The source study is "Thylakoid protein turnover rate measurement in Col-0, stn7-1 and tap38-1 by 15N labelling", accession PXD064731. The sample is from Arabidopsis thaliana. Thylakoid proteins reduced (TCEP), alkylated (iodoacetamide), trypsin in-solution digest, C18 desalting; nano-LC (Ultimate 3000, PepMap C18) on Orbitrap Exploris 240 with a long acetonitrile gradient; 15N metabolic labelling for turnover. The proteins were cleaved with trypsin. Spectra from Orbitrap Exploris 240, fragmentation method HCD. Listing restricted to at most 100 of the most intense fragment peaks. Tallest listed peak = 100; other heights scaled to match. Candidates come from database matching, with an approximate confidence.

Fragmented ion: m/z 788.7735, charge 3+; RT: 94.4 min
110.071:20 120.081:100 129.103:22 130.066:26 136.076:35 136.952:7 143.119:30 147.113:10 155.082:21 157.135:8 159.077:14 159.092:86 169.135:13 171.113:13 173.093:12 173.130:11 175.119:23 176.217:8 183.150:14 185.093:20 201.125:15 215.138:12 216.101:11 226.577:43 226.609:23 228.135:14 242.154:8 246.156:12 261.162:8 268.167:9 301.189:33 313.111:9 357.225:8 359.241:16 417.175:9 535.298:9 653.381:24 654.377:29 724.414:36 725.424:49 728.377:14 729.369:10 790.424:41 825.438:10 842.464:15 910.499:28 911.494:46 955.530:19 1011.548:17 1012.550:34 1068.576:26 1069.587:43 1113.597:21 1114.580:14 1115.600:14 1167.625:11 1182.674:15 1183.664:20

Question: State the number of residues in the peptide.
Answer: 22 residues long.

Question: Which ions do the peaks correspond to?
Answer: 120.081 = imm F | 159.092 = imm W | 724.414 = y6 | 136.076 = imm Y | 143.119 = a2 | 910.499 = y7 | 1068.576 = b11 | 653.381 = y5 | 175.119 = y1 | 110.071 = imm H | 359.241 = y3 | 228.135 = b3 | 728.377 = b7 | 171.113 = b2 | 246.156 = y2

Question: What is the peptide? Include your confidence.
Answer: AVGVTHYLLGGIATTWAFFLAR
How sure: secure, 99%

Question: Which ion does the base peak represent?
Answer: The peak at m/z 120.081 belongs to imm F, i.e. the immonium ion of phenylalanine.

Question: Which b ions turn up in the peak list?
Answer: b2, b3, b7 and b11.

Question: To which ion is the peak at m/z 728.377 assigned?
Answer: At m/z 728.377: b7, corresponding to the first 7 residues (AVGVTHY), charge 1+.

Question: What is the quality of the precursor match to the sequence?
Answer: The calculated m/z comes out at 788.7670, for an error of +8.3 ppm.